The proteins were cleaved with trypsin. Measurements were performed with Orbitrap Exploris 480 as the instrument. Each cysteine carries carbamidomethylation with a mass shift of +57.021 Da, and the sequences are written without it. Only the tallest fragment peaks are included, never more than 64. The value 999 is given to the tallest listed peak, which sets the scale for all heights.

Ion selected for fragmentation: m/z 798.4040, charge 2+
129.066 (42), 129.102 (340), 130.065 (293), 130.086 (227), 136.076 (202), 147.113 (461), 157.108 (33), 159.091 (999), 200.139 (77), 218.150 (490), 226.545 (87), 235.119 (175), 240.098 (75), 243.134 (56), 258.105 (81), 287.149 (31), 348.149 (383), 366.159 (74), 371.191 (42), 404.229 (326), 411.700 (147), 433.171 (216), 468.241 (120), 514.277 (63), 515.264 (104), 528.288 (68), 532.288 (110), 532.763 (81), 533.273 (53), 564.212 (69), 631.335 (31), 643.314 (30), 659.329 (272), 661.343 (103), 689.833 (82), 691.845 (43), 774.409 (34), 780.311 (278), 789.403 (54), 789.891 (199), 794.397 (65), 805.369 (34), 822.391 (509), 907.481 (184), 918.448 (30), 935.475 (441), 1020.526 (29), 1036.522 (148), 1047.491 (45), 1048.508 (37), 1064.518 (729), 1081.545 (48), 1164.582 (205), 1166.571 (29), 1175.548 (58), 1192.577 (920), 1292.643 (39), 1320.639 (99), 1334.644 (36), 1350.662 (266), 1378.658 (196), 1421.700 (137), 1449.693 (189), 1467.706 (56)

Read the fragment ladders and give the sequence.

The 2+ precursor ion, m/z 798.4040, has neutral mass 1594.793 Da.

The y series goes from the C-terminus, and its starting value is water plus a proton (19.018):
y1 147.113: +128.095 = K
y2 218.150: +71.037 = A
y3 404.229: +186.079 = W
y4 532.288: +128.059 = Q
y6 774.409: +242.121 = a gap that could be E + L/I, or K + N, or N + Q
Mass difference, last y ion to MH+: 821.39 = a gap, not read here

b ladder from the N-terminus, baseline proton = 1.007:
b? 528.288: +527.281 = a gap, not read here
b? 659.329: +131.041 = M
b? 822.391: +163.062 = Y
b? 935.475: +113.084 = L/I
b? 1064.518: +129.043 = E
b? 1192.577: +128.059 = Q
b? 1378.658: +186.081 = W
b? 1449.693: +71.035 = A
Difference between MH+ less water and the last b ion: 128.10 = K

Result: [gap 527.281]MYLEQWAK, incomplete where a mass is shown. Leu and Ile weigh the same, so both are written L.

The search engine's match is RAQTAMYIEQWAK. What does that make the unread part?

RAQTA weighs 527.282, for the gap of 527.281.
Calculated mass 1594.793 Da; observed 1594.793 Da.

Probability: 0.99
Annotated peaks: y1-H2O 129.102; y1-NH3 130.086; immonium Y 136.076; y1 147.113; immonium W 159.091; y2-H2O 200.139; y2 218.150; int(IE) 243.134; int(IEQ) 371.191; y3 404.229; b7++ 411.700; b8++ 468.241; y4-H2O 514.277; y4-NH3 515.264; b5 528.288; y4 532.288; b9++ 532.763; a6 631.335; y5-H2O 643.314; b6 659.329; b11++ 689.833; y6 774.409; p-H2O++ 789.403; p-NH3++ 789.891; a7 794.397; b7-NH3 805.369; b7 822.391; a8 907.481; b8-NH3 918.448; b8 935.475; a9 1036.522; b9-NH3 1047.491; b9 1064.518; a10 1164.582; b10-NH3 1175.548; b10 1192.577; y11-H2O 1350.662; b11 1378.658; y12-H2O 1421.700; b12 1449.693